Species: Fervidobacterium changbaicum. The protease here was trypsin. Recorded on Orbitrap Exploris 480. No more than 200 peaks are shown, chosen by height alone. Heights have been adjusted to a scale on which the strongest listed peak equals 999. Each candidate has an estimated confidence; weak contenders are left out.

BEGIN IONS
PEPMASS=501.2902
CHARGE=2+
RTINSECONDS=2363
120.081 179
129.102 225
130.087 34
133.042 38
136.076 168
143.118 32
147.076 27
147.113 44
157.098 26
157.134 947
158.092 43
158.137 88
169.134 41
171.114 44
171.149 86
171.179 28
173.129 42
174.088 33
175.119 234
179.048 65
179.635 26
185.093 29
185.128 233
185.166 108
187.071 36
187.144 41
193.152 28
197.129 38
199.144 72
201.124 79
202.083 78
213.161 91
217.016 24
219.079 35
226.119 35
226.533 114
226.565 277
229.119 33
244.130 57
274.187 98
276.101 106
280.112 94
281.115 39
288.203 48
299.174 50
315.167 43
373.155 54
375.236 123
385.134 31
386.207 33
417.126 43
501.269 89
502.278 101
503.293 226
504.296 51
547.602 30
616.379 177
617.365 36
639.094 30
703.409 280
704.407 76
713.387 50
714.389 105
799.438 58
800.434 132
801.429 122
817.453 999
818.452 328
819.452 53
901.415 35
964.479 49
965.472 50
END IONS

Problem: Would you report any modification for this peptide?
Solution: No, none.

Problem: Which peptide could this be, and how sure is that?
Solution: AINSLQSIR
Chance of being right: 0.99

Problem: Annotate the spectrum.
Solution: 817.453 [y7] | 157.134 [a2] | 818.452 [y7+i] | 703.409 [y6] | 175.119 [y1] | 185.128 [b2] | 503.293 [y4] | 616.379 [y5] | 800.434 [y7-17] | 375.236 [y3] | 158.137 [a2+i] | 201.124 [int SL] | 202.083 [int NS] | 704.407 [y6+i] | 799.438 [y7-18] | 819.452 [y7+2i] | 504.296 [y4+i] | 299.174 [b3] | 288.203 [y2] | 158.092 [y1-17] | 315.167 [int INS] | 173.129 [int SL-28] | 386.207 [b4] | 174.088 [int NS-28]

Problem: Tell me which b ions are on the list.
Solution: b2, b3 and b4.